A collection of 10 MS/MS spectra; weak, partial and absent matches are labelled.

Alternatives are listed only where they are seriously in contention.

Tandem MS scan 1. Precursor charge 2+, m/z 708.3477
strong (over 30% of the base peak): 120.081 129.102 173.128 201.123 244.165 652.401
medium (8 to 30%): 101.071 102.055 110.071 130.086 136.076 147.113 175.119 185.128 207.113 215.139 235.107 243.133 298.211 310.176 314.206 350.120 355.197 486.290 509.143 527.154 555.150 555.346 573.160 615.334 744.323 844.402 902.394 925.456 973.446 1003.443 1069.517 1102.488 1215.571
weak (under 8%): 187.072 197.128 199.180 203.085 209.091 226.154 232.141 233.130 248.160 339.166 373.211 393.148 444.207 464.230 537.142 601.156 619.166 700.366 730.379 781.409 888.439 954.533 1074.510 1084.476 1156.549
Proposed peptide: SILEENN(deam)EIEPK
Match confidence: likely, 70%
Next best: SILEEN(deam)NEIEPK [long shot, 30%]
Observed mass: 1414.681 Da
Fragment ions, assuming the first:
| m/z | ion |
|---|---|
| 147.11 | y1 |
| 244.17 | y2 |
| 373.21 | y3 |
| 486.29 | y4 |
| 615.33 | y5 |
| 844.40 | y7 |
| 973.45 | y8 |
| 1102.49 | y9 |
| 1215.57 | y10 |
| 201.12 | b2 |
| 314.21 | b3 |
| 129.10 | y1-18 |
| 130.09 | y1-17 |
| 226.15 | y2-18 |
| 355.20 | y3-18 |
| 1084.48 | y9-18 |
| 173.13 | a2 |
| 215.14 | internal LE-28 |
| 243.13 | internal LE |
| 102.06 | imm. E |

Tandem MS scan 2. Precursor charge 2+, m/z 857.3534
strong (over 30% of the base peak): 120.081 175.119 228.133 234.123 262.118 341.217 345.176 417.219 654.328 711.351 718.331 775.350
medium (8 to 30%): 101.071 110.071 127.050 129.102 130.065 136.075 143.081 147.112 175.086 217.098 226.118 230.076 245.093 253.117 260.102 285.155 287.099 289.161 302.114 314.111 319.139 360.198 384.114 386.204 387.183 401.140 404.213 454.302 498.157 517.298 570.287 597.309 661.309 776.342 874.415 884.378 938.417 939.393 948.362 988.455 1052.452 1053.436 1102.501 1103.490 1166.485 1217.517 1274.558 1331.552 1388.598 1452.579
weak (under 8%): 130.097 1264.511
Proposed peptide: NFGGGN(deam)NNYGGPM(ox)GANR
Match confidence: likely, 80%
Next best: NFGGGNN(deam)NYGGPM(ox)GANR [long shot, 10%]; NFGGGN(deam)NNYGGP(ox)MGANR [long shot, 5%]
Observed mass: 1712.692 Da
Fragment ions, assuming the first:
| m/z | ion |
|---|---|
| 175.12 | y1 |
| 289.16 | y2 |
| 360.20 | y3 |
| 417.22 | y4 |
| 661.31 | y6 |
| 718.33 | y7 |
| 775.35 | y8 |
| 938.42 | y9 |
| 1052.45 | y10 |
| 1452.58 | y15 |
| 262.12 | b2 |
| 319.14 | b3 |
| 597.31 | y6-64 |
| 654.33 | y7-64 |
| 711.35 | y8-64 |
| 874.42 | y9-64 |
| 988.46 | y10-64 |
| 1102.50 | y11-64 |
| 1388.60 | y15-64 |
| 245.09 | b2-17 |
| 302.11 | b3-17 |
| 234.12 | a2 |
| 230.08 | internal N(deam)N |
| 287.10 | internal GN(deam)N |
| 401.14 | internal GN(deam)NN |
| 120.08 | imm. F |
| 136.08 | imm. Y |

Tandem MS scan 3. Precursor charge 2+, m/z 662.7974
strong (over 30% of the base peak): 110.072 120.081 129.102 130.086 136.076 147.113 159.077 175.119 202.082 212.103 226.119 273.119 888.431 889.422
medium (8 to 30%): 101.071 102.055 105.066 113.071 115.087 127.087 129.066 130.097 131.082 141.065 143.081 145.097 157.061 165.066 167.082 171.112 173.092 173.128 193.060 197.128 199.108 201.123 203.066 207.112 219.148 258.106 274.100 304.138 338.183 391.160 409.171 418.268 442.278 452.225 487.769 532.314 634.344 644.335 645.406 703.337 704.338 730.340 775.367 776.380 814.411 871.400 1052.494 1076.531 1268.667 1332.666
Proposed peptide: SNAYPQPN(deam)NYR
Match confidence: likely, 75%
Next best: SNAYPQ(deam)PNNYR [long shot, 15%]; SN(deam)AYPQPNNYR [long shot, 5%]
Observed mass: 1323.580 Da
Fragment ions, assuming the first:
| m/z | ion |
|---|---|
| 175.12 | y1 |
| 338.18 | y2 |
| 452.23 | y3 |
| 889.42 | y7 |
| 202.08 | b2 |
| 273.12 | b3 |
| 101.07 | imm. Q |
| 136.08 | imm. Y |

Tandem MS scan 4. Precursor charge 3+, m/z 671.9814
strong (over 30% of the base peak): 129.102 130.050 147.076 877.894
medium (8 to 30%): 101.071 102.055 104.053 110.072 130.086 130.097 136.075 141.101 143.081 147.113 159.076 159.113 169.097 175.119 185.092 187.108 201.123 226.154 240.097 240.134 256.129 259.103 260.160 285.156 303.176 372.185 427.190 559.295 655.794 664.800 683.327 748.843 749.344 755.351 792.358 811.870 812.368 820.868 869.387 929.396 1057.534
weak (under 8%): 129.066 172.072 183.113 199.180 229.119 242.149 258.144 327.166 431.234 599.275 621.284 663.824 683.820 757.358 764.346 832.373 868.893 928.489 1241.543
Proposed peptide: MPKDERPGQSDSPASGNLQ
Match confidence: very likely, 90%
Next best: n/a
Elemental formula: C81H132N26O32S; Observed mass: 2012.922 Da; Termini: one end was not made by the enzyme; Order not shown by the fragments: M1-R6, P7-D11, P13-A14
Fragment ions:
| m/z | ion |
|---|---|
| 147.08 | y1 |
| 260.16 | y2 |
| 757.36 | b6 |
| 1241.54 | b11 |
| 621.28 | b11^2 |
| 664.80 | b12^2 |
| 748.84 | b14^2 |
| 792.36 | b15^2 |
| 820.87 | b16^2 |
| 877.89 | b17^2 |
| 129.07 | y1-18 |
| 130.05 | y1-17 |
| 242.15 | y2-18 |
| 655.79 | b12-18^2 |
| 811.87 | b16-18^2 |
| 812.37 | b16-17^2 |
| 868.89 | b17-18^2 |
| 869.39 | b17-17^2 |
| 141.10 | internal PA-28 |
| 159.08 | internal AS |
| 169.10 | internal PA |
| 172.07 | internal GN |
| 185.09 | internal SP |
| 226.15 | internal PK |
| 256.13 | internal SPA |
| 259.10 | internal SGN |
| 285.16 | internal GNL |
| 372.19 | internal SGNL |
| 427.19 | internal PASGN |
| 101.07 | imm. Q |
| 102.06 | imm. E |
| 104.05 | imm. M |
| 749.34 | b14^2+i |

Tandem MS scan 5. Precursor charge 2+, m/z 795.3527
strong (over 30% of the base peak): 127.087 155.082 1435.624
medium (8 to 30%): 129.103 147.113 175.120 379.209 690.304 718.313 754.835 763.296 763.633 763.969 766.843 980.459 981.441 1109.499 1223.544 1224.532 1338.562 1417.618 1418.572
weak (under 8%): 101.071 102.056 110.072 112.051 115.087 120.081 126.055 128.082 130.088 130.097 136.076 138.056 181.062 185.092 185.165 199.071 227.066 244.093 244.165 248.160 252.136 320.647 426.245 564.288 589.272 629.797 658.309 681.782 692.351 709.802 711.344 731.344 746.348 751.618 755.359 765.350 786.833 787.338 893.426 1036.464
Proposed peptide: GPPN(deam)NESSNQGQGFR
Match confidence: toss-up, 60%
Next best: GPPNN(deam)ESSNQGQGFR [toss-up, 40%]
Observed mass: 1588.691 Da
Fragment ions, assuming the first:
| m/z | ion |
|---|---|
| 175.12 | y1 |
| 379.21 | y3 |
| 564.29 | y5 |
| 692.35 | y6 |
| 893.43 | y8 |
| 980.46 | y9 |
| 1109.50 | y10 |
| 1223.54 | y11 |
| 1338.56 | y12 |
| 1435.62 | y13 |
| 718.31 | y13^2 |
| 766.84 | y14^2 |
| 155.08 | b2 |
| 252.14 | b3 |
| 1417.62 | y13-18 |
| 709.80 | y13-17^2 |
| 127.09 | a2 |
| 786.83 | p-17^2 |
| 244.09 | internal NE |
| 101.07 | imm. Q |
| 102.06 | imm. E |
| 120.08 | imm. F |
| 787.34 | p-17^2+i |

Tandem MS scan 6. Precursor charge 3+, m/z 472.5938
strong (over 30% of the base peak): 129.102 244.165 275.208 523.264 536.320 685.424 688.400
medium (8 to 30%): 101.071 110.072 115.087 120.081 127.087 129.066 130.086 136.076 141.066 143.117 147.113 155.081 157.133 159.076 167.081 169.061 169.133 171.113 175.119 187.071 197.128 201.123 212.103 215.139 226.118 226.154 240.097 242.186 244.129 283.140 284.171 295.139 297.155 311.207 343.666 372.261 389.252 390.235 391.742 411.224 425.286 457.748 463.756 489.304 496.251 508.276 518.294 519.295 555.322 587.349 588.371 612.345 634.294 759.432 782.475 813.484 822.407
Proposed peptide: KLS(ph)PQPPVVDKK
Match confidence: near certain, 98%
Next best: n/a
Elemental formula: C61H107N16O20P; Observed mass: 1414.760 Da; Order not shown by the fragments: K1-L2, S3-Q5
Fragment ions:
| m/z | ion |
|---|---|
| 147.11 | y1 |
| 275.21 | y2 |
| 390.24 | y3 |
| 489.30 | y4 |
| 588.37 | y5 |
| 685.42 | y6 |
| 782.48 | y7 |
| 391.74 | y7^2 |
| 242.19 | b2 |
| 634.29 | b5 |
| 129.10 | y1-18 |
| 130.09 | y1-17 |
| 311.21 | b3-98 |
| 536.32 | b5-98 |
| 411.22 | internal PVVD |
| 508.28 | internal PPVVD |
| 519.30 | internal PQPPV |
| 101.07 | imm. Q |

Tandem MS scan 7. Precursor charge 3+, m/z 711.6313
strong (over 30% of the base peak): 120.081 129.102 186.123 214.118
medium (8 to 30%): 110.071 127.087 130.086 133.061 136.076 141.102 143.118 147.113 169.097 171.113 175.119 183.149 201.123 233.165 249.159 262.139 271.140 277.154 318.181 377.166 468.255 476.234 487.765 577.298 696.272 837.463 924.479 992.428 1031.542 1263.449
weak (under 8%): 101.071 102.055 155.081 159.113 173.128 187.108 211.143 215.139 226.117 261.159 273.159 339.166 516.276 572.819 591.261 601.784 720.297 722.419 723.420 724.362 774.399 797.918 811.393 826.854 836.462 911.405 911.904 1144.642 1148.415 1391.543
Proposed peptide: NVGIFIKDDS(ph)DEEDVDDK
Match confidence: very likely, 85%
Next best: n/a
Elemental formula: C86H134N21O40P; Observed mass: 2131.872 Da; Order not shown by the fragments: N1-V2, I4-E12
Fragment ions:
| m/z | ion |
|---|---|
| 147.11 | y1 |
| 262.14 | y2 |
| 377.17 | y3 |
| 476.23 | y4 |
| 591.26 | y5 |
| 720.30 | y6 |
| 214.12 | b2 |
| 271.14 | b3 |
| 129.10 | y1-18 |
| 130.09 | y1-17 |
| 1148.42 | y10-98 |
| 1263.45 | y11-98 |
| 1391.54 | y12-98 |
| 696.27 | y12-98^2 |
| 911.41 | y16-98^2 |
| 186.12 | a2 |
| 143.12 | internal GI-28 |
| 171.11 | internal GI |
| 233.17 | internal IF-28 |
| 261.16 | internal IF |
| 318.18 | internal GIF |
| 102.06 | imm. E |
| 120.08 | imm. F |
| 911.90 | y16-98^2+i |

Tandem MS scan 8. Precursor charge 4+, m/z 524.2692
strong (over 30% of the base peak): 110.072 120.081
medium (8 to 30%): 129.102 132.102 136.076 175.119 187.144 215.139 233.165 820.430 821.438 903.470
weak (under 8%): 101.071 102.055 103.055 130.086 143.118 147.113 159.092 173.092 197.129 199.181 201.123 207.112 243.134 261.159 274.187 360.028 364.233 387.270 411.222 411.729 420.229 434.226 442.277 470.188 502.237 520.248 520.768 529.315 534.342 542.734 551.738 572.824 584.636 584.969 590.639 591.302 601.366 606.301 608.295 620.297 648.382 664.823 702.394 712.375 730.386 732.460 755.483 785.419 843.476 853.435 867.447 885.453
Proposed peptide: FLEAYRPIHM(ox)GDNFIVR
Match confidence: likely, 80%
Next best: FLEAYRPIH(ox)MGDNFIVR [long shot, 5%]
Observed mass: 2093.048 Da
Fragment ions, assuming the first:
| m/z | ion |
|---|---|
| 175.12 | y1 |
| 274.19 | y2 |
| 387.27 | y3 |
| 534.34 | y4 |
| 648.38 | y5 |
| 820.43 | y7 |
| 261.16 | b2 |
| 903.47 | y8-64 |
| 233.17 | a2 |
| 215.14 | internal LE-28 |
| 243.13 | internal LE |
| 520.25 | internal EAYR |
| 102.06 | imm. E |
| 110.07 | imm. H |
| 120.08 | imm. F |
| 136.08 | imm. Y |

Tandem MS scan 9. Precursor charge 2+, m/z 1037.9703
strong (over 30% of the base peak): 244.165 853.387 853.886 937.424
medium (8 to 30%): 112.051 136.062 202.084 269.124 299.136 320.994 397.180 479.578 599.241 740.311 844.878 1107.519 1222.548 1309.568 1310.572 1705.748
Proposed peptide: NSPAPGNQSN(deam)GSSAGASGTSTPK
Match confidence: very likely, 85%
Next best: n/a
Elemental formula: C81H131N27O37; Observed mass: 2073.926 Da; Order not shown by the fragments: N1-S2, P5-Q8, G11-T21, P22-K23
Fragment ions:
| m/z | ion |
|---|---|
| 244.17 | y2 |
| 1107.52 | y13 |
| 1222.55 | y14 |
| 1309.57 | y15 |
| 1705.75 | y19 |
| 937.42 | y21^2 |
| 202.08 | b2 |
| 299.14 | b3 |
| 853.39 | b9 |
| 844.88 | y19-17^2 |
| 269.12 | internal PGN |
| 397.18 | internal PGNQ |
| 599.24 | internal PGNQSN(deam) |
| 1310.57 | y15+i |

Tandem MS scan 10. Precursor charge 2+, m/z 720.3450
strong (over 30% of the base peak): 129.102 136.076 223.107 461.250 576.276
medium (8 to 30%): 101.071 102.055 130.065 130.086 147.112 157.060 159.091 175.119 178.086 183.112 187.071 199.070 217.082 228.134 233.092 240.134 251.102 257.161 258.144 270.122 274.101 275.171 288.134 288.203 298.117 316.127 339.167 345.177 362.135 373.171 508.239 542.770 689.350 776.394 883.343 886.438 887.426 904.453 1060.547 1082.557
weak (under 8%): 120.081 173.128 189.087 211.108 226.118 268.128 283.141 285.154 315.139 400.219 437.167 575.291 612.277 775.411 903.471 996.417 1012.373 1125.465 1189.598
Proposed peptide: YSEGVQSLN(deam)WQK
Match confidence: near certain, 98%
Next best: n/a
Elemental formula: C64H94N16O22; Observed mass: 1438.675 Da; Order not shown by the fragments: Y1-S2, S7-L8
Fragment ions:
| m/z | ion |
|---|---|
| 147.11 | y1 |
| 275.17 | y2 |
| 461.25 | y3 |
| 576.28 | y4 |
| 776.39 | y6 |
| 904.45 | y7 |
| 1060.55 | y9 |
| 251.10 | b2 |
| 437.17 | b4 |
| 129.10 | y1-18 |
| 130.09 | y1-17 |
| 257.16 | y2-18 |
| 258.14 | y2-17 |
| 886.44 | y7-18 |
| 887.43 | y7-17 |
| 233.09 | b2-18 |
| 362.14 | b3-18 |
| 223.11 | a2 |
| 187.07 | internal EG |
| 189.09 | internal SE-28 |
| 199.07 | internal SE-18 |
| 217.08 | internal SE |
| 228.13 | internal VQ |
| 274.10 | internal SEG |
| 285.15 | internal GVQ |
| 373.17 | internal SEGV |
| 101.07 | imm. Q |
| 102.06 | imm. E |
| 136.08 | imm. Y |
| 159.09 | imm. W |

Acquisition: Species sampled: Drosophila melanogaster. The protease used was trypsin. Which instrument and fragmentation? Q Exactive and HCD.